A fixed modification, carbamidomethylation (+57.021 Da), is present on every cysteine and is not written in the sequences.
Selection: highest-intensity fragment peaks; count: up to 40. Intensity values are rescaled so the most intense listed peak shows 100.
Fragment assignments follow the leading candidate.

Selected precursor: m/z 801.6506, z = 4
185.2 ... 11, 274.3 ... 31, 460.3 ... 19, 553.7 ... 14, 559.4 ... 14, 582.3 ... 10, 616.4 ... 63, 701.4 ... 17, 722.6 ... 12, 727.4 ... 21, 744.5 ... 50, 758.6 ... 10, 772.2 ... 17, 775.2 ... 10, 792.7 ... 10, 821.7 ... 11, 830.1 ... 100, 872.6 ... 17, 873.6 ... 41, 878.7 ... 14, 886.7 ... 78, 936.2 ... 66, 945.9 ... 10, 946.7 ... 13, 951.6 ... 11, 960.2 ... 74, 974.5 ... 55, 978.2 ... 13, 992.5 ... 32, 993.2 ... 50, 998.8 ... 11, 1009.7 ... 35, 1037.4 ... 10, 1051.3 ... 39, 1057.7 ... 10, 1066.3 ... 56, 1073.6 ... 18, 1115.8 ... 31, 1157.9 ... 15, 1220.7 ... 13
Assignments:
m/z 185.2: a2
m/z 274.3: y2
m/z 460.3: y4
m/z 559.4: y5
m/z 616.4: y6
m/z 727.4: y7-NH3
m/z 744.5: y7
m/z 873.6: y8
m/z 878.7: b15²⁺
m/z 936.2: b16²⁺
m/z 974.5: y9
m/z 992.5: b17²⁺
m/z 1066.3: b18²⁺
m/z 1073.6: y10
m/z 1115.8: b19²⁺
m/z 1220.7: y11
Leading candidate: IVPQTFHVDHTEHDVDIFVTEQGVADVR [90%]
Chemical formula: C142H215N39O46
Precursor error: +1.5 ppm
Share of listed intensity explained: 47%
Backbone bonds with an ion: 11 of 27
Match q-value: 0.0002
Measured neutral mass: 3202.573 Da
Residues the ladder does not order: I1-V15, A25-D26, V27-R28

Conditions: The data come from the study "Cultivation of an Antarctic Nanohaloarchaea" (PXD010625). Experimental condition: run type: fraction series; organism: Candidatus Nanohaloarchaeum antarcticus with Halorubrum lacusprofundi (enrichment co-culture); material: cells (whole cell protein extract); extract: SDS-PAGE gel slice, in-gel trypsin digest; fraction: gel slice 52-95 kDa. Protein cleavage by trypsin. The experiment used Orbitrap Fusion Lumos as its mass spectrometer. Fragment tolerance: 0.5 m/z.